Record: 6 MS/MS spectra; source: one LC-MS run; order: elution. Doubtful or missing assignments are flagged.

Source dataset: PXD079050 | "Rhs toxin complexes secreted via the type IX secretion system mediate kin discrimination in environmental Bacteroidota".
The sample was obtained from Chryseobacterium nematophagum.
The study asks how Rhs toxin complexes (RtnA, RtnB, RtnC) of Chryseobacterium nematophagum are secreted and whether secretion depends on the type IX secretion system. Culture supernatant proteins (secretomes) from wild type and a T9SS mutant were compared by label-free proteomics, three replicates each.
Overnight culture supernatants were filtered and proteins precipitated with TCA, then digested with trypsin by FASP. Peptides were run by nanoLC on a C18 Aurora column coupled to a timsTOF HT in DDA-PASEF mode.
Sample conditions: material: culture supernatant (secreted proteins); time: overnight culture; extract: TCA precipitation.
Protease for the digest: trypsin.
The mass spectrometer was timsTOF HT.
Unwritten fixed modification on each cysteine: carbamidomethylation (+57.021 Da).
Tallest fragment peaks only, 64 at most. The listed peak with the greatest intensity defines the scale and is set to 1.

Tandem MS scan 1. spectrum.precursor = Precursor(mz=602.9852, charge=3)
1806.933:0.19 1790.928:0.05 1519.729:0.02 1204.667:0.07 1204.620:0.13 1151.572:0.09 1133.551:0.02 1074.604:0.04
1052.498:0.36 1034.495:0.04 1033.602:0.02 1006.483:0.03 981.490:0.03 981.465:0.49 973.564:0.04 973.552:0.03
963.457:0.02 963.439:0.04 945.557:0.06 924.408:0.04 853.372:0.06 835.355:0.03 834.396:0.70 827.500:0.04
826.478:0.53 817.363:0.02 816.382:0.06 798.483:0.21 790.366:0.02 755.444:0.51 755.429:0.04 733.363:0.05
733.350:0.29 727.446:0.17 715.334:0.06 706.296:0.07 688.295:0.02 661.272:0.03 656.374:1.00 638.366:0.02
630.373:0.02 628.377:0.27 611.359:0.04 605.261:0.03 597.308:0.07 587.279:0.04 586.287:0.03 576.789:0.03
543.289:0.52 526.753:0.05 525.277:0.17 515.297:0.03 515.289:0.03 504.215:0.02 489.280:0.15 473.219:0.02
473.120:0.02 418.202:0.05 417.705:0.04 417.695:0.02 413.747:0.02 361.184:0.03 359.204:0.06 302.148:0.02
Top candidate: RTTPSIVAFTEDGERK, probability 0.99
Peak assignments:
1806.933:0.19 [p+] 1790.928:0.05 [unassigned] 1519.729:0.02 [unassigned] 1204.667:0.07 [unassigned] 1204.620:0.13 [unassigned] 1151.572:0.09 [y10+] 1133.551:0.02 [y10-H2O+] 1074.604:0.04 [b10+]
1052.498:0.36 [y9+] 1034.495:0.04 [y9-H2O+] 1033.602:0.02 [unassigned] 1006.483:0.03 [unassigned] 981.490:0.03 [unassigned] 981.465:0.49 [y8+] 973.564:0.04 [unassigned] 973.552:0.03 [b9+]
963.457:0.02 [y8-H2O+] 963.439:0.04 [unassigned] 945.557:0.06 [a9+] 924.408:0.04 [unassigned] 853.372:0.06 [unassigned] 835.355:0.03 [unassigned] 834.396:0.70 [y7+] 827.500:0.04 [unassigned]
826.478:0.53 [b8+] 817.363:0.02 [y7-NH3+] 816.382:0.06 [y7-H2O+] 798.483:0.21 [a8+] 790.366:0.02 [unassigned] 755.444:0.51 [b7+] 755.429:0.04 [unassigned] 733.363:0.05 [unassigned]
733.350:0.29 [y6+] 727.446:0.17 [a7+] 715.334:0.06 [y6-H2O+] 706.296:0.07 [unassigned] 688.295:0.02 [unassigned] 661.272:0.03 [unassigned] 656.374:1.00 [b6+] 638.366:0.02 [b6-H2O+]
630.373:0.02 [unassigned] 628.377:0.27 [a6+] 611.359:0.04 [unassigned] 605.261:0.03 [unassigned] 597.308:0.07 [p-NH3+++] 587.279:0.04 [y5-NH3+] 586.287:0.03 [y5-H2O+] 576.789:0.03 [unassigned]
543.289:0.52 [b5+] 526.753:0.05 [y9++] 525.277:0.17 [b5-H2O+] 515.297:0.03 [a5+] 515.289:0.03 [unassigned] 504.215:0.02 [unassigned] 489.280:0.15 [y4+] 473.219:0.02 [unassigned]
473.120:0.02 [unassigned] 418.202:0.05 [unassigned] 417.705:0.04 [y7++] 417.695:0.02 [unassigned] 413.747:0.02 [b8++] 361.184:0.03 [unassigned] 359.204:0.06 [b3+] 302.148:0.02 [unassigned]

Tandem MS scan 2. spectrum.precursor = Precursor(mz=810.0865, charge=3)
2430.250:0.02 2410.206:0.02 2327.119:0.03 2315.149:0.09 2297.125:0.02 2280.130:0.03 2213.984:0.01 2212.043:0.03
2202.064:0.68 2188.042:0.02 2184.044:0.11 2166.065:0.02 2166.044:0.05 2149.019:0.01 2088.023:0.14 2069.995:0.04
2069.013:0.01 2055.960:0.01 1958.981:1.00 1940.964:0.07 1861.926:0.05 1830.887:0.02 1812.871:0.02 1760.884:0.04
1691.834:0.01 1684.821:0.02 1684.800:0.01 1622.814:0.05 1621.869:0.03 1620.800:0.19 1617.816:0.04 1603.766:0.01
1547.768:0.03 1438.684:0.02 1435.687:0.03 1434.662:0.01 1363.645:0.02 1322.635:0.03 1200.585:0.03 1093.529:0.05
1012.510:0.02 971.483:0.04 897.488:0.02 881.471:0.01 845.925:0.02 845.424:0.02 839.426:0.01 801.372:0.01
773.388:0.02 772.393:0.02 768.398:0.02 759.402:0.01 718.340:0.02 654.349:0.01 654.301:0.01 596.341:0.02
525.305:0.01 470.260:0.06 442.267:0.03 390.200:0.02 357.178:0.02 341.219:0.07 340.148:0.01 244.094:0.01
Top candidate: IINEPTAAALAYGMDKNHKDQK, probability 0.99
Peak assignments:
2430.250:0.02 [unassigned] 2410.206:0.02 [unassigned] 2327.119:0.03 [unassigned] 2315.149:0.09 [y21+] 2297.125:0.02 [y21-H2O+] 2280.130:0.03 [unassigned] 2213.984:0.01 [unassigned] 2212.043:0.03 [unassigned]
2202.064:0.68 [y20+] 2188.042:0.02 [unassigned] 2184.044:0.11 [y20-H2O+] 2166.065:0.02 [unassigned] 2166.044:0.05 [unassigned] 2149.019:0.01 [unassigned] 2088.023:0.14 [y19+] 2069.995:0.04 [y19-H2O+]
2069.013:0.01 [unassigned] 2055.960:0.01 [unassigned] 1958.981:1.00 [y18+] 1940.964:0.07 [y18-H2O+] 1861.926:0.05 [y17+] 1830.887:0.02 [unassigned] 1812.871:0.02 [unassigned] 1760.884:0.04 [y16+]
1691.834:0.01 [unassigned] 1684.821:0.02 [unassigned] 1684.800:0.01 [unassigned] 1622.814:0.05 [unassigned] 1621.869:0.03 [unassigned] 1620.800:0.19 [unassigned] 1617.816:0.04 [unassigned] 1603.766:0.01 [unassigned]
1547.768:0.03 [y13+] 1438.684:0.02 [unassigned] 1435.687:0.03 [unassigned] 1434.662:0.01 [unassigned] 1363.645:0.02 [y11+] 1322.635:0.03 [unassigned] 1200.585:0.03 [y10+] 1093.529:0.05 [unassigned]
1012.510:0.02 [y8+] 971.483:0.04 [y18-NH3++] 897.488:0.02 [y7+] 881.471:0.01 [b9+] 845.925:0.02 [y15++ M+1] 845.424:0.02 [y15++] 839.426:0.01 [unassigned] 801.372:0.01 [unassigned]
773.388:0.02 [unassigned] 772.393:0.02 [y21+++] 768.398:0.02 [unassigned] 759.402:0.01 [unassigned] 718.340:0.02 [unassigned] 654.349:0.01 [unassigned] 654.301:0.01 [unassigned] 596.341:0.02 [unassigned]
525.305:0.01 [internal-PTAAAL] 470.260:0.06 [b4+] 442.267:0.03 [a4+] 390.200:0.02 [y3+] 357.178:0.02 [internal-INE] 341.219:0.07 [b3+] 340.148:0.01 [unassigned] 244.094:0.01 [internal-NE]

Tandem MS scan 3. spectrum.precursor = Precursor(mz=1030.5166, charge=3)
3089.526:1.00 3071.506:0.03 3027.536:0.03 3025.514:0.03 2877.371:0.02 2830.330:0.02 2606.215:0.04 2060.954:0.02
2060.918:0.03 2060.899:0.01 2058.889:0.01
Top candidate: VILSAPSKDDTPMFVM[Oxidation]GVNHTELTDDIK, probability 0.30; VILSAPSKDDTPM[Oxidation]FVMGVNHTELTDDIK, probability 0.30; something else, probability 0.40
The fragments leave the site open.
Peak assignments (top candidate):
3089.526:1.00 [p+] 3071.506:0.03 [unassigned] 3027.536:0.03 [unassigned] 3025.514:0.03 [unassigned] 2877.371:0.02 [y26+] 2830.330:0.02 [b26+] 2606.215:0.04 [y23+] 2060.954:0.02 [unassigned]
2060.918:0.03 [unassigned] 2060.899:0.01 [unassigned] 2058.889:0.01 [unassigned]

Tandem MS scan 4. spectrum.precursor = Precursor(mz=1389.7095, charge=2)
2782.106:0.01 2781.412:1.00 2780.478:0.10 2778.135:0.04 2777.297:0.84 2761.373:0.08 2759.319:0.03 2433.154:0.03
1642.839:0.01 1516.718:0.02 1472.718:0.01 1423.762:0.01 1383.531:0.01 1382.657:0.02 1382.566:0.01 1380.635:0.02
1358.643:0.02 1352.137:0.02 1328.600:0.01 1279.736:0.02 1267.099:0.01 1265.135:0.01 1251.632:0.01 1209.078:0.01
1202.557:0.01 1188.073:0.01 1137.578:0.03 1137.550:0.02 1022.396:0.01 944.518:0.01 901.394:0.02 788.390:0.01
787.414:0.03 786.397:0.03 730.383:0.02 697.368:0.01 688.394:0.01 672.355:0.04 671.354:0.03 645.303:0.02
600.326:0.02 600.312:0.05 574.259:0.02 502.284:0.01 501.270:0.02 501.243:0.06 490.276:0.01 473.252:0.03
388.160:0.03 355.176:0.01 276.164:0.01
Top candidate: SYHLVAPNYGNAAGILPGTANPYYVR, probability 0.90
Peak assignments:
2782.106:0.01 [unassigned] 2781.412:1.00 [unassigned] 2780.478:0.10 [unassigned] 2778.135:0.04 [unassigned] 2777.297:0.84 [unassigned] 2761.373:0.08 [unassigned] 2759.319:0.03 [unassigned] 2433.154:0.03 [unassigned]
1642.839:0.01 [unassigned] 1516.718:0.02 [unassigned] 1472.718:0.01 [unassigned] 1423.762:0.01 [unassigned] 1383.531:0.01 [unassigned] 1382.657:0.02 [unassigned] 1382.566:0.01 [unassigned] 1380.635:0.02 [unassigned]
1358.643:0.02 [b13+] 1352.137:0.02 [unassigned] 1328.600:0.01 [unassigned] 1279.736:0.02 [unassigned] 1267.099:0.01 [unassigned] 1265.135:0.01 [unassigned] 1251.632:0.01 [unassigned] 1209.078:0.01 [unassigned]
1202.557:0.01 [unassigned] 1188.073:0.01 [unassigned] 1137.578:0.03 [unassigned] 1137.550:0.02 [unassigned] 1022.396:0.01 [unassigned] 944.518:0.01 [unassigned] 901.394:0.02 [unassigned] 788.390:0.01 [unassigned]
787.414:0.03 [unassigned] 786.397:0.03 [unassigned] 730.383:0.02 [unassigned] 697.368:0.01 [y5+] 688.394:0.01 [unassigned] 672.355:0.04 [unassigned] 671.354:0.03 [b6+] 645.303:0.02 [unassigned]
600.326:0.02 [unassigned] 600.312:0.05 [b5+] 574.259:0.02 [unassigned] 502.284:0.01 [unassigned] 501.270:0.02 [unassigned] 501.243:0.06 [b4+] 490.276:0.01 [unassigned] 473.252:0.03 [a4+]
388.160:0.03 [b3+] 355.176:0.01 [unassigned] 276.164:0.01 [unassigned]

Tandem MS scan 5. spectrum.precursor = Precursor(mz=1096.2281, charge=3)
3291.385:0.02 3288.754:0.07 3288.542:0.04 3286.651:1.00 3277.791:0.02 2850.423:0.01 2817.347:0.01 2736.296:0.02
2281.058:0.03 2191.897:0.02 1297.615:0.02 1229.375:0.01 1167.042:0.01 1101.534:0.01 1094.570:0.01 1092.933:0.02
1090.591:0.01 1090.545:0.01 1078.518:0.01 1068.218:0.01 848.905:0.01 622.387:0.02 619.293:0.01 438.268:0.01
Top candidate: IPNIIAAAEITNADAIHPGYGFLSENANFSR, probability 0.60; something else, probability 0.40
Peak assignments:
3291.385:0.02 [unassigned] 3288.754:0.07 [unassigned] 3288.542:0.04 [unassigned] 3286.651:1.00 [p+] 3277.791:0.02 [unassigned] 2850.423:0.01 [unassigned] 2817.347:0.01 [unassigned] 2736.296:0.02 [y26+]
2281.058:0.03 [y21+] 2191.897:0.02 [unassigned] 1297.615:0.02 [y24++] 1229.375:0.01 [unassigned] 1167.042:0.01 [unassigned] 1101.534:0.01 [unassigned] 1094.570:0.01 [unassigned] 1092.933:0.02 [unassigned]
1090.591:0.01 [unassigned] 1090.545:0.01 [p-NH3+++] 1078.518:0.01 [unassigned] 1068.218:0.01 [unassigned] 848.905:0.01 [unassigned] 622.387:0.02 [b6+] 619.293:0.01 [unassigned] 438.268:0.01 [b4+]

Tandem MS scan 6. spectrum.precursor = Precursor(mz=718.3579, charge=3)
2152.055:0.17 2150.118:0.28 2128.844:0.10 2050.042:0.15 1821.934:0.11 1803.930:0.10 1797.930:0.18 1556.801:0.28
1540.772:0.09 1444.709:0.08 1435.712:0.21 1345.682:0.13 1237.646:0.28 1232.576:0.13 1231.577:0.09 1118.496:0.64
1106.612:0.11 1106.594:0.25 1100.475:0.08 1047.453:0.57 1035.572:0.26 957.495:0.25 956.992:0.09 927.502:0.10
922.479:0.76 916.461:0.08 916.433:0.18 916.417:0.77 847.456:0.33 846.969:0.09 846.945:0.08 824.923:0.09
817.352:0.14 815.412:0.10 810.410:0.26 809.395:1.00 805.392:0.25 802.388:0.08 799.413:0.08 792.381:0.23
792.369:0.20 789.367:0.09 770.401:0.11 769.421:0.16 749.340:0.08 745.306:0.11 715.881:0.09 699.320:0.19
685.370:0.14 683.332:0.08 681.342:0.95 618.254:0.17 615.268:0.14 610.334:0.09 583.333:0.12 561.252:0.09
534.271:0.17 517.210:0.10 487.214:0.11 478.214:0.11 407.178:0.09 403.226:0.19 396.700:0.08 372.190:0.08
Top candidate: VAMQDATAQMALLQFMQAGK, probability 0.90
Peak assignments:
2152.055:0.17 [unassigned] 2150.118:0.28 [unassigned] 2128.844:0.10 [unassigned] 2050.042:0.15 [unassigned] 1821.934:0.11 [unassigned] 1803.930:0.10 [unassigned] 1797.930:0.18 [unassigned] 1556.801:0.28 [unassigned]
1540.772:0.09 [unassigned] 1444.709:0.08 [unassigned] 1435.712:0.21 [unassigned] 1345.682:0.13 [unassigned] 1237.646:0.28 [y11+] 1232.576:0.13 [b12+ M+1] 1231.577:0.09 [b12+] 1118.496:0.64 [b11+]
1106.612:0.11 [unassigned] 1106.594:0.25 [y10+] 1100.475:0.08 [b11-H2O+] 1047.453:0.57 [b10+] 1035.572:0.26 [y9+] 957.495:0.25 [unassigned] 956.992:0.09 [unassigned] 927.502:0.10 [unassigned]
922.479:0.76 [y8+] 916.461:0.08 [unassigned] 916.433:0.18 [unassigned] 916.417:0.77 [b9+] 847.456:0.33 [unassigned] 846.969:0.09 [unassigned] 846.945:0.08 [unassigned] 824.923:0.09 [unassigned]
817.352:0.14 [unassigned] 815.412:0.10 [unassigned] 810.410:0.26 [unassigned] 809.395:1.00 [y7+] 805.392:0.25 [unassigned] 802.388:0.08 [unassigned] 799.413:0.08 [unassigned] 792.381:0.23 [unassigned]
792.369:0.20 [y7-NH3+] 789.367:0.09 [unassigned] 770.401:0.11 [unassigned] 769.421:0.16 [unassigned] 749.340:0.08 [unassigned] 745.306:0.11 [unassigned] 715.881:0.09 [unassigned] 699.320:0.19 [b7-H2O+]
685.370:0.14 [unassigned] 683.332:0.08 [unassigned] 681.342:0.95 [y6+] 618.254:0.17 [unassigned] 615.268:0.14 [unassigned] 610.334:0.09 [unassigned] 583.333:0.12 [unassigned] 561.252:0.09 [unassigned]
534.271:0.17 [y5+] 517.210:0.10 [unassigned] 487.214:0.11 [unassigned] 478.214:0.11 [internal-FMQA] 407.178:0.09 [unassigned] 403.226:0.19 [y4+] 396.700:0.08 [unassigned] 372.190:0.08 [unassigned]